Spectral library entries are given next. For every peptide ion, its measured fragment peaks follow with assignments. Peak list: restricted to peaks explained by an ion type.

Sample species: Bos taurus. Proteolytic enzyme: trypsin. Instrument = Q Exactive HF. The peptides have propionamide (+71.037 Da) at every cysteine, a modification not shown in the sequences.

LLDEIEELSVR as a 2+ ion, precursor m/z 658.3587
- 159.113	0.064 (internal-SV-CO)
- 175.119	0.155 (y1)
- 187.107	0.065 (internal-SV)
- 199.180	1.000 (a2)
- 201.123	0.065 (internal-LS)
- 227.175	0.347 (b2)
- 229.119	0.092 (internal-LD)
- 245.077	0.170 (internal-DE)
- 342.203	0.195 (b3)
- 358.163	0.221 (internal-LDE)
- 361.216	0.108 (y3)
- 443.246	0.079 (a4)
- 471.244	0.155 (b4)
- 474.303	0.147 (y4)
- 603.346	0.245 (y5)
- 732.388	0.522 (y6)
- 845.473	0.344 (y7)
- 974.509	0.214 (y8)
- 1089.540	0.922 (y9)
- 1202.625	0.082 (y10)
Probability correct: 0.99

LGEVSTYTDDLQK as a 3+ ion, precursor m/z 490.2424
- 102.055	0.090 (imm. E)
- 129.102	0.820 (y1-H2O)
- 130.086	0.123 (y1-NH3)
- 136.075	1.000 (imm. Y)
- 147.113	0.226 (y1)
- 171.112	0.107 (b2)
- 258.144	0.275 (y2-NH3)
- 300.154	0.120 (b3)
- 332.108	0.114 (internal-TDD)
- 371.229	0.080 (y3-NH3)
- 388.255	0.080 (y3)
- 399.224	0.068 (b4)
- 503.284	0.121 (y4)
- 618.308	0.173 (y5)
- 719.352	0.317 (y6)
Probability correct: 0.99

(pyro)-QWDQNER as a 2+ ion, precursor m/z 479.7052
- 84.045	0.397 (a1)
- 87.055	0.213 (imm. N)
- 88.039	0.229 (imm. D)
- 101.071	0.230 (imm. Q)
- 102.055	0.161 (imm. E)
- 175.119	0.642 (y1)
- 270.124	1.000 (a2)
- 280.105	0.259 (b2-H2O)
- 298.118	0.377 (b2)
- 304.162	0.294 (y2)
- 322.633	0.149 (y5-NH3^2)
- 413.142	0.150 (b3)
- 418.204	0.770 (y3)
- 529.235	0.461 (y4-NH3)
- 546.259	0.345 (y4)
- 644.266	0.144 (y5-NH3)
- 661.292	0.553 (y5)
Probability correct: 0.99